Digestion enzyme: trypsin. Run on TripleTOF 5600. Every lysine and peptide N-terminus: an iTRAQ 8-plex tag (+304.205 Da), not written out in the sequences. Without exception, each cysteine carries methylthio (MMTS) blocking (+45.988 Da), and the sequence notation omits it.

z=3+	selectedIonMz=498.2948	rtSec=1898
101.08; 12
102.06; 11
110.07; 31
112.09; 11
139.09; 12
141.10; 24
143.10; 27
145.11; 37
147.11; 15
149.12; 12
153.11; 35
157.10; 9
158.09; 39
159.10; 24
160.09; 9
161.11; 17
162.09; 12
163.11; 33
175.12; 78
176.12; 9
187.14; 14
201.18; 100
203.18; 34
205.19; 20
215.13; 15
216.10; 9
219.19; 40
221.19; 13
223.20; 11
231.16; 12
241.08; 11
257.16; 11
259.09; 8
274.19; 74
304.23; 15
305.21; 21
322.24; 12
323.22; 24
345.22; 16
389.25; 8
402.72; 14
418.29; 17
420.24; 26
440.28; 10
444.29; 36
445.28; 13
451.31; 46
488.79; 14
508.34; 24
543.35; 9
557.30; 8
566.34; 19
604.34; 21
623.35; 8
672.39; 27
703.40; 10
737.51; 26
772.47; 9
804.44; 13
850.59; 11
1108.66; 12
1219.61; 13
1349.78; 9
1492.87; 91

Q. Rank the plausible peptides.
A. RVETVSQTLR, 99%

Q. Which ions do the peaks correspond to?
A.
E immonium: 102.06
R-NH3 immonium: 112.09
y1: 175.12
b1²⁺: 231.16
cleaved tag: 305.21
b3²⁺: 345.22
y3: 389.25
b5²⁺: 445.28
b6²⁺: 488.79
b2-NH3: 543.35
y5: 604.34
b3-NH3: 672.39
y6: 703.40
b4-H2O: 772.47
prec: 1492.87

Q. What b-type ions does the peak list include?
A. b1, b3, b5 and b6.

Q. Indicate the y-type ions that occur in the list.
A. y1, y3, y5 and y6.

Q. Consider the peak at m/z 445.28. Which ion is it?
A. The ion b5²⁺ gives the peak at m/z 445.28; it corresponds to the first 5 residues (RVETV), charge 2+.